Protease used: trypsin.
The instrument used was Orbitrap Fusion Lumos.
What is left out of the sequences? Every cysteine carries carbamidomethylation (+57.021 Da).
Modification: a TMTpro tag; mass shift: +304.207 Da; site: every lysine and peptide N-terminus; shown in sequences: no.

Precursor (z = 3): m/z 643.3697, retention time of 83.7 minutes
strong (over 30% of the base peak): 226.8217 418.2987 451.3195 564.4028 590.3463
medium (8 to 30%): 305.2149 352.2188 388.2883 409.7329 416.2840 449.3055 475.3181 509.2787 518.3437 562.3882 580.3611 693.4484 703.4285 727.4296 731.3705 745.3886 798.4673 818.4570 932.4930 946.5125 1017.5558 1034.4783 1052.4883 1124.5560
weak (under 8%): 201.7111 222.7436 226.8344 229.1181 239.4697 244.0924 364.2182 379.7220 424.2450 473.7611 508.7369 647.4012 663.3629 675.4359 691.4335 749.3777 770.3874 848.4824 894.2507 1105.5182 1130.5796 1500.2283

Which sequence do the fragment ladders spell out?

A neutral mass of 1927.087 Da follows from the precursor at m/z 643.3697 with charge 3+.

From a start of water plus a proton (19.018), the y ions read from the C-terminal end:
y1 451.3195: +432.3017 = K(+304.21)
y2 580.3611: +129.0416 = E
y3 727.4296: +147.0685 = F
y4 798.4673: +71.0377 = A
Remaining mass between the last y ion and MH+: 1129.63 = a stretch that the mass alone does not identify

b ladder from the N-terminus, baseline proton = 1.007:
b2 475.3181: +474.3108 = tentatively A + V, or G + L/I, after taking off the terminal +304.21, order unknown
b3 590.3463: +115.0282 = D
b4 703.4285: +113.0822 = L/I
b5 818.4570: +115.0285 = D
b6 946.5125: +128.0555 = Q
b7 1017.5558: +71.0433 = A

Across the two ladders, b 1017.5558 to the complement of y 798.4673: 113.08 = L/I

Result: <gap 474.3108>DLDQALAFEK, incomplete where a mass is shown. Each L may be isoleucine.

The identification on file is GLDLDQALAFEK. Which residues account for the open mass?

474.3108 = (+304.21)-GL (calculated 474.313)
The peptide's calculated mass is 1927.091 Da.

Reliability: high, 99%
Marked peaks: [(451.3195, "y1"), (580.3611, "y2"), (727.4296, "y3"), (364.2182, "y3^2"), (798.4673, "y4"), (475.3181, "b2"), (590.3463, "b3"), (703.4285, "b4"), (818.4570, "b5"), (946.5125, "b6"), (1017.5558, "b7"), (675.4359, "a4"), (305.2149, "intact tag")]